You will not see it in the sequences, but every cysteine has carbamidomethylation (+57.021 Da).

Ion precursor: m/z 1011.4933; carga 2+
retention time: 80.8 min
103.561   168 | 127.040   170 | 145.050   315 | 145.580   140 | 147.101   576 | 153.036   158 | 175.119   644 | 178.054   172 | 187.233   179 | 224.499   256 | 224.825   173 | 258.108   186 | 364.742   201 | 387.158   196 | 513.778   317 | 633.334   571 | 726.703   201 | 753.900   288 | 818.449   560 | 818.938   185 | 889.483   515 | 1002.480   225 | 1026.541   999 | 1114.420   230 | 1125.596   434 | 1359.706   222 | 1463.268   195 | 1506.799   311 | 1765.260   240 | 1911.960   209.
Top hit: EEAGEFYAVHAGKPFVDR
Confidence: 0.99
Other contenders: n/a
Modifications: none
Formula: C92H132N24O28
Calculated mass: 2020.9643 Da
Precursor mass error: +3.8 ppm
Share of listed intensity explained: 59%
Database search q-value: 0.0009
Taxon: Chlamydomonas reinhardtii
Order not fixed by the main ion series: E1-G4, Y7-A8, G12-K13, P14-D17
Ions assigned:
175.12	y1
258.11	internal EAG
387.16	b4
513.78	y9^2
633.33	y5
753.90	y13^2
818.45	y7
889.48	y8
1002.48	p-18^2
1026.54	y9
1125.60	y10
1359.71	y12
1506.80	y13

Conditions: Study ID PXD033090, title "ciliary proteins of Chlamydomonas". Origin (species): Chlamydomonas reinhardtii. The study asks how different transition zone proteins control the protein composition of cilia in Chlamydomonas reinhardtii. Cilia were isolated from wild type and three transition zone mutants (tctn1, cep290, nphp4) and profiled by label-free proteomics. Recorded for this sample: strain: 21gr (CC-1690, mt+); genotype: wild type; material: cilia. The protease here was trypsin. The fragmentation method was HCD, and the measurements were made on Q Exactive HF.